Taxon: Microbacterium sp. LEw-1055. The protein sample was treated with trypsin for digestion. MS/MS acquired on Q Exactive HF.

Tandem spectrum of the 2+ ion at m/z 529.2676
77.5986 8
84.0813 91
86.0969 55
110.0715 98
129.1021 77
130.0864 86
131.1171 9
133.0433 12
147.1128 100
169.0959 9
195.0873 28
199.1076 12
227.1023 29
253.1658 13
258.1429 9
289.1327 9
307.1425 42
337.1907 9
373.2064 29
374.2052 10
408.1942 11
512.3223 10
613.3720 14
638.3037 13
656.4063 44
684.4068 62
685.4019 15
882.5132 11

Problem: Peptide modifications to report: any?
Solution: Yes; carbamidomethylation on C8.

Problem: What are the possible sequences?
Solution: HGNVMVIC[Carbamidomethyl]K (confidence 0.99)

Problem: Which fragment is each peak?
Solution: 84.08 [Imm-K-NH3], 86.10 [Imm-L/I], 110.07 [Imm-H], 129.10 [y1-H2O], 130.09 [y1-NH3], 133.04 [Imm-C(cam)], 147.11 [y1], 195.09 [b2], 289.13 [y2-H2O], 307.14 [y2], 408.19 [b4], 638.30 [b6]

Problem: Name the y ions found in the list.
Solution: y1 and y2.

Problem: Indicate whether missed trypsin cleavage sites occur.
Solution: None.